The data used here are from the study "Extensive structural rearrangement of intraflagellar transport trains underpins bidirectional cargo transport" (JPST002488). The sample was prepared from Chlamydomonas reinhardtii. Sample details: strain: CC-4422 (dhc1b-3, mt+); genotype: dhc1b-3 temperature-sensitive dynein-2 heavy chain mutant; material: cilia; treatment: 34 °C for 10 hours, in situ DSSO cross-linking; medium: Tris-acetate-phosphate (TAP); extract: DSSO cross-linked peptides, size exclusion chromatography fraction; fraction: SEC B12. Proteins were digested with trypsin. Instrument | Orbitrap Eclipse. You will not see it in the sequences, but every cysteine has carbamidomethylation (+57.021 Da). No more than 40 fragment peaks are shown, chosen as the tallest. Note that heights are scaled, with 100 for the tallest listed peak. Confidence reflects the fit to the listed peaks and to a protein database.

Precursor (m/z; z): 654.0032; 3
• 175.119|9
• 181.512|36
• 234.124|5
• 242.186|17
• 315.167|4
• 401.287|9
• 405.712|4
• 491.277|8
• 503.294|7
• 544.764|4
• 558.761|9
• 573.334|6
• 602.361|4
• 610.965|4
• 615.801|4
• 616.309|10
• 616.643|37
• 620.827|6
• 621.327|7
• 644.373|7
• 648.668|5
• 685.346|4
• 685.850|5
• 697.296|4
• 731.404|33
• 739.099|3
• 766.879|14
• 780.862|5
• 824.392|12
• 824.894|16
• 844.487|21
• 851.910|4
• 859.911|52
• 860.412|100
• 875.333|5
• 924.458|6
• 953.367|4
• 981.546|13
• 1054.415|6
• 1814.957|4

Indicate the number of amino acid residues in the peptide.
17 residues long.

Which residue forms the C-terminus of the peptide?
R, arginine.

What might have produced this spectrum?
1. IKADYECVHLSAGDLLR [99%]

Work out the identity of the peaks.
| m/z | ion |
|---|---|
| 175.119 | y1+ |
| 401.287 | y3+ |
| 573.334 | y5+ |
| 644.373 | y6+ |
| 731.404 | y7+ |
| 844.487 | y8+ |
| 981.546 | y9+ |
| 491.277 | y9++ |
| 620.827 | y11++ |
| 685.346 | y12++ |
| 766.879 | y13++ |
| 824.392 | y14++ |
| 859.911 | y15++ |
| 616.309 | y16+++ |
| 242.186 | b2+ |
| 558.761 | b9++ |
| 315.167 | int. KAD |
| 621.327 | y11++ M+1 |
| 685.850 | y12++ M+1 |
| 824.894 | y14++ M+1 |
| 860.412 | y15++ M+1 |